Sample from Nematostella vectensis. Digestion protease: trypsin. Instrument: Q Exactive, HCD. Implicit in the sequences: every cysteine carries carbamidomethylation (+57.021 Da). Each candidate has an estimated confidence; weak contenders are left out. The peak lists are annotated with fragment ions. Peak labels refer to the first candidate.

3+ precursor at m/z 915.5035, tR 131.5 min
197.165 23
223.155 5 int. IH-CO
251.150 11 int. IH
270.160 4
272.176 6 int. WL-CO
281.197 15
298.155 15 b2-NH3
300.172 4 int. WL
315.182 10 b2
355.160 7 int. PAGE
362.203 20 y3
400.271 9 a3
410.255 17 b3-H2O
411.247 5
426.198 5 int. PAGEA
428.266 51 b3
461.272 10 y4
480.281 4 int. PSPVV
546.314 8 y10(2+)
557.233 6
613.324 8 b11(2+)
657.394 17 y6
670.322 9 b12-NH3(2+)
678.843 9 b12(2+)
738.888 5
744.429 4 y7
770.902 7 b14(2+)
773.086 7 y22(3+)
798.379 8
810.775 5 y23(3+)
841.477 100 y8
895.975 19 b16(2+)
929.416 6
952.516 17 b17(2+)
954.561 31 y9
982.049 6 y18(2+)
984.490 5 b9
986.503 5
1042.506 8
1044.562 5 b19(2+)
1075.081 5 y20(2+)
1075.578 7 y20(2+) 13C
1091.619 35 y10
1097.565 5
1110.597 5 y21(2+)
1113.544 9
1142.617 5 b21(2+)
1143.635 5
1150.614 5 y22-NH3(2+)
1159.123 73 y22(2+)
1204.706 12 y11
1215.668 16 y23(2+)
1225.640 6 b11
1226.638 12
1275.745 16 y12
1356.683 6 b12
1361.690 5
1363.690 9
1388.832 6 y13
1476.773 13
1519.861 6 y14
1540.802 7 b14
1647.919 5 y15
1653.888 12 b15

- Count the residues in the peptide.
  Length: 25 residues.

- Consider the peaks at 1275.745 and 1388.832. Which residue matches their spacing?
  That is a gap of 113.087, so it matches leucine or isoleucine (L/I) (residue mass 113.084).

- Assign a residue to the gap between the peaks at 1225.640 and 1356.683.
  Difference 131.043, in line with methionine (M) (residue mass 131.040).

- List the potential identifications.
  KWLPAGEAMLQMIAIHLPSPVVSQK
Confidence: confident, 99%